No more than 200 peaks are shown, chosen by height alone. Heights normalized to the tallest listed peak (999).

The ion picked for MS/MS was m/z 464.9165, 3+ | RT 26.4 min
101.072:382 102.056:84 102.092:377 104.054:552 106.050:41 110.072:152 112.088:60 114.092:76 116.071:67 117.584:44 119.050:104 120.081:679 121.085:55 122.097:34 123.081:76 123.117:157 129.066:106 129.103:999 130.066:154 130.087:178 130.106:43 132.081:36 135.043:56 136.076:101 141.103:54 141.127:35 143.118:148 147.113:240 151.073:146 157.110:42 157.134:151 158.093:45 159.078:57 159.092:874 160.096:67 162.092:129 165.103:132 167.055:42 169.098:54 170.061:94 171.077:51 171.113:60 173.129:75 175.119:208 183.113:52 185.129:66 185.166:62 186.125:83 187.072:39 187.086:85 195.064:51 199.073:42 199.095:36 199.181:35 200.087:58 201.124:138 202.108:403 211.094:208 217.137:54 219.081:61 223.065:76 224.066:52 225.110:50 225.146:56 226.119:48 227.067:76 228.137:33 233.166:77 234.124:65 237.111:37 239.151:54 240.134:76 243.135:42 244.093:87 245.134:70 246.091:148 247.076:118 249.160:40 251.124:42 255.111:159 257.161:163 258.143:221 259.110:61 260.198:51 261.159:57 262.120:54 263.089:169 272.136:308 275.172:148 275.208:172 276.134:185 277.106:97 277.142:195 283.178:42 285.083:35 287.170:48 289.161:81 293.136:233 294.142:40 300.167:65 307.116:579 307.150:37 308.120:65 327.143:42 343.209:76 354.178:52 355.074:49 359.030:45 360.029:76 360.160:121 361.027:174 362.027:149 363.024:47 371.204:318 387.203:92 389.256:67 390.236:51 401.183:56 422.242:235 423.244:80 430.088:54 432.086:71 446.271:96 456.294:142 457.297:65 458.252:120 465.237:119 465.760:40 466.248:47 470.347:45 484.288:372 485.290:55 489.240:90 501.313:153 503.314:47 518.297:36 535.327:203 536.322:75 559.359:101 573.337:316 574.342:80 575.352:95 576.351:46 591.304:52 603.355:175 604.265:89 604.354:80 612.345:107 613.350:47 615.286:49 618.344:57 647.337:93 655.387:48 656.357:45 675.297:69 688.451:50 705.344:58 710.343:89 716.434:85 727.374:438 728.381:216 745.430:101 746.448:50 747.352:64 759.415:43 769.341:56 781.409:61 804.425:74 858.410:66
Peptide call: DRVLQDMLFQK - 99%
Modified residues: none
Formula: C61H101N17O18S
Monoisotopic mass: 1391.7231 Da
Mass error: +3.3 ppm
Protein's organism: Nitrospira moscoviensis
Precursor neutral mass: 1391.728 Da
Stretches of unproven order: D1-R2
Peaks accounted for: 147.113 = y_1 | 275.172 = y_2 | 422.242 = y_3 | 535.327 = y_4 | 272.136 = b_2 | 371.204 = b_3 | 484.288 = b_4 | 612.345 = b_5 | 727.374 = b_6 | 858.410 = b_7 | 129.103 = y_1-H2O | 130.087 = y_1-NH3 | 257.161 = y_2-H2O | 258.143 = y_2-NH3 | 518.297 = y_4-NH3 | 255.111 = b_2-NH3 | 354.178 = b_3-NH3 | 710.343 = b_6-NH3 | 343.209 = a_3 | 456.294 = a_4 | 360.160 = int. DML | 101.072 = immonium Q | 104.054 = immonium M | 112.088 = immonium R-NH3 | 120.081 = immonium F | 121.085 = immonium F iso1 | 130.106 = y_1-H2O iso1 | 423.244 = y_3 iso1 | 457.297 = a_4 iso1 | 485.290 = b_4 iso1 | 613.350 = b_5 iso1 | 728.381 = b_6 iso1

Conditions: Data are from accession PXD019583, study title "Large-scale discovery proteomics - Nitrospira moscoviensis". Sample: Nitrospira moscoviensis. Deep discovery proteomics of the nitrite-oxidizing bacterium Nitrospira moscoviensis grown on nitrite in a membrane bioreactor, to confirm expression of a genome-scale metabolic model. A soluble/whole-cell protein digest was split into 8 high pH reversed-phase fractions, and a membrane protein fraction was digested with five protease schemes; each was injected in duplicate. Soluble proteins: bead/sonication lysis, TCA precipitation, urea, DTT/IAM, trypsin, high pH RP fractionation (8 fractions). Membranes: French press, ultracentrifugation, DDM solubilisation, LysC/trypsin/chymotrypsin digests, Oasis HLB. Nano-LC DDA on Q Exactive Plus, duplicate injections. The sample: strain: M-1; genome: NZ_CP011801.1; material: cells; medium: NOB mineral salts medium with nitrite; setting: membrane bioreactor, steady state; extract: membrane protein fraction (DDM solubilised). Proteolytic enzyme: trypsin.